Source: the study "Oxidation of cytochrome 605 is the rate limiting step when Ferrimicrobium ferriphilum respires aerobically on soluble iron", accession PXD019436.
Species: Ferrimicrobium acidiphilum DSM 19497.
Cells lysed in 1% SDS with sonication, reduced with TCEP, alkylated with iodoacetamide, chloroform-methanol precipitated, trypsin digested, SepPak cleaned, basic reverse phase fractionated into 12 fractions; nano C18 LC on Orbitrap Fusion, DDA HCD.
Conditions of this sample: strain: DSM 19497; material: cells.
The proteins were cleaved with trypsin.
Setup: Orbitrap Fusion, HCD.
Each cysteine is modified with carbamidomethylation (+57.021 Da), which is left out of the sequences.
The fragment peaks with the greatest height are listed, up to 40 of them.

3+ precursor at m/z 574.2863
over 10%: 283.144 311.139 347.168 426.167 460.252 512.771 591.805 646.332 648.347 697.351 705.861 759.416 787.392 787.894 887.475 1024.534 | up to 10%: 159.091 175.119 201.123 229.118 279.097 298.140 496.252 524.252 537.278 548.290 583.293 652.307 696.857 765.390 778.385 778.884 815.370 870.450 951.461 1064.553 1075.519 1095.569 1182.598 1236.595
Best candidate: FYDLSAHQLWIGDR
Certainty: firm, 99%
Mods: none
Formula: C80H113N21O22
Monoisotopic mass: 1719.8369 Da
Intensity explained: 93%
Bonds covered: 12 of 13
Neutral mass: 1719.837 Da
Order taken from the database: G12-D13
Identified fragments: 159.09 -> immonium W, 175.12 -> y1, 201.12 -> int. LS, 229.12 -> int. DL, 279.10 -> int. YD, 283.14 -> a2, 311.14 -> b2, 347.17 -> y3, 426.17 -> b3, 460.25 -> y4, 512.77 -> y8^2, 548.29 -> y9^2, 583.29 -> y10-NH3^2, 591.81 -> y10^2, 646.33 -> y5, 648.35 -> y11^2, 696.86 -> y12-H2O^2, 697.35 -> y12-NH3^2, 705.86 -> y12^2, 759.42 -> y6, 778.39 -> y13-H2O^2, 778.88 -> y13-NH3^2, 787.39 -> y13^2, 787.89 -> y13^2+i, 870.45 -> y7-NH3, 887.48 -> y7, 1024.53 -> y8, 1075.52 -> b9, 1095.57 -> y9, 1182.60 -> y10